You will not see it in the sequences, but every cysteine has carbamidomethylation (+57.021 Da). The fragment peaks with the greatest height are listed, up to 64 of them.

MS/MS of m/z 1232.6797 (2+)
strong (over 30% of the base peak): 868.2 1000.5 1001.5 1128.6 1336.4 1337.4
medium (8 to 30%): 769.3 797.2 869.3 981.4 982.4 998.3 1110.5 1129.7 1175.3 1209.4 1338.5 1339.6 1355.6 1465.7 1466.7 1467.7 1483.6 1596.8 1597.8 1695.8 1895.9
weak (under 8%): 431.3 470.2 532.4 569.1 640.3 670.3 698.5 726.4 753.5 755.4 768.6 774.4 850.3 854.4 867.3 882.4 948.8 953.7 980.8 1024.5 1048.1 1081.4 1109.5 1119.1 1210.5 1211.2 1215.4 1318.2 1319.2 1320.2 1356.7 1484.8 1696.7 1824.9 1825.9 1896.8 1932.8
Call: DALAVVAEVLQQVKPEEITGVAGK
Estimated probability: 0.99
Mods: none
Chemical formula: C109H186N28O36
Error: -5.5 ppm
Intensity explained: 77%
Bond coverage: 13 of 23
Precursor neutral mass: 2463.345 Da
Labelled peaks: {"1000.5": "y10", "1128.6": "y11", "1336.4": "b13", "868.2": "b9", "1337.4": "b13 13C", "1001.5": "y10 13C", "1596.8": "y15", "1466.7": "y14-NH3", "769.3": "b8", "1129.7": "y11 13C", "981.4": "b10", "1597.8": "y15 13C", "1175.3": "y23++", "1695.8": "y16", "1467.7": "y14-NH3 13C", "1895.9": "y18", "1355.6": "y13", "869.3": "b9 13C", "998.3": "y19++", "1110.5": "y11-H2O", "1483.6": "y14", "1465.7": "y14-H2O", "640.3": "b7", "1484.8": "y14 13C", "1824.9": "y17", "569.1": "b6", "1696.7": "y16 13C", "1896.8": "y18 13C", "1081.4": "a11", "1932.8": "b18", "532.4": "y6", "774.4": "y8", "1356.7": "y13 13C", "850.3": "b9-H2O", "1825.9": "y17 13C", "1109.5": "b11", "470.2": "b5", "431.3": "y5"}

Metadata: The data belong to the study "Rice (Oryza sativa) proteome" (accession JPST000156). Sample source (organism): Oryza sativa. Sample conditions: material: undifferentiated cultured cells; extract: tryptic digest; fraction: IEF fraction 1. Digestion enzyme: trypsin. Which instrument? LTQ Orbitrap. Expect fragment mass errors of up to 0.5 m/z.